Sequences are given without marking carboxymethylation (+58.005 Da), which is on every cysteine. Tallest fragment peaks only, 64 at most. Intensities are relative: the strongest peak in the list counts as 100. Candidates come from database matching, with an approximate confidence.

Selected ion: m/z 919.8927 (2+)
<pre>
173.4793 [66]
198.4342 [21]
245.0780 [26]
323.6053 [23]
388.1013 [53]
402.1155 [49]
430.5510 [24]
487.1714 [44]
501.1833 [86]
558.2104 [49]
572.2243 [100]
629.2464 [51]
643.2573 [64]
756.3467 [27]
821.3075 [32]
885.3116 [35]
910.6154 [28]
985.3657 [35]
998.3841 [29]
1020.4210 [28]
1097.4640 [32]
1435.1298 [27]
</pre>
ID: [+27.9949]-DEDVAAIVIDNGSGM[+15.9949]CK - very low, 20%; or [+27.9949]-DEDVAALVIDNGSGM[+15.9949]CK - very low, 20%
Precursor neutral mass: 1837.771 Da
Explained peaks under the best match:
mz,ion
388.1013,b3
629.2464,b6
558.2104,b5
487.1714,b4
885.3116,y8
1097.4640,y10
998.3841,y9
245.0780,a2

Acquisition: Derived from Mytilus edulis. Protease: trypsin. Source instrument: Orbitrap Fusion.